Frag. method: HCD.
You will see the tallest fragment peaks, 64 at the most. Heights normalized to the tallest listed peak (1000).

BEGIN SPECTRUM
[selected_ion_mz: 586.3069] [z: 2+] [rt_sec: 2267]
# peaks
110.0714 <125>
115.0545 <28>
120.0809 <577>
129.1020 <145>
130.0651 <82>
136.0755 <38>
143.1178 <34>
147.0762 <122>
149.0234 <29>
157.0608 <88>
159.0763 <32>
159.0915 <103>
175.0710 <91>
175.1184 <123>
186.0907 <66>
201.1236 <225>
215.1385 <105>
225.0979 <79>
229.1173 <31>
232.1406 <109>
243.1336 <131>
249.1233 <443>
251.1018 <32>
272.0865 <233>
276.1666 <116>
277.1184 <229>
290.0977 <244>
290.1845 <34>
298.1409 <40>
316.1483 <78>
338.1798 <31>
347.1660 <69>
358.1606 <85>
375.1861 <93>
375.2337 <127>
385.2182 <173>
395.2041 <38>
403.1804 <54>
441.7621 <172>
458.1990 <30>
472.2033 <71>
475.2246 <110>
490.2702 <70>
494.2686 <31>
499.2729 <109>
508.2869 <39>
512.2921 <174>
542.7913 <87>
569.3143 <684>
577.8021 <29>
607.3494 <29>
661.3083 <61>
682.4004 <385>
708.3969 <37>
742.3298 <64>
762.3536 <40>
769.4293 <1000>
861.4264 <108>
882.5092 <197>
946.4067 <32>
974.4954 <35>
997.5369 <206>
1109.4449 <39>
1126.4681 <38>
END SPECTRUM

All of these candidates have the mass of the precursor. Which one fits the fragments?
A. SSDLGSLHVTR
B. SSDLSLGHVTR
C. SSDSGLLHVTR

Answer: B

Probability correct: 99%
Ions assigned:
* 175.12 = y1
* 276.17 = y2
* 375.23 = y3
* 512.29 = y4
* 569.31 = y5
* 682.40 = y6
* 769.43 = y7
* 385.22 = y7(2+)
* 882.51 = y8
* 441.76 = y8(2+)
* 997.54 = y9
* 499.27 = y9(2+)
* 542.79 = y10(2+)
* 175.07 = b2
* 290.10 = b3
* 403.18 = b4
* 490.27 = y9-H2O(2+)
* 157.06 = b2-H2O
* 272.09 = b3-H2O
* 472.20 = b5-H2O
* 147.08 = a2
* 375.19 = a4
* 201.12 = internal LS
* 229.12 = internal DL
* 298.14 = internal SDL-H2O
* 316.15 = internal SDL
* 338.18 = internal HVT
* 395.20 = internal SLGH
* 110.07 = imm H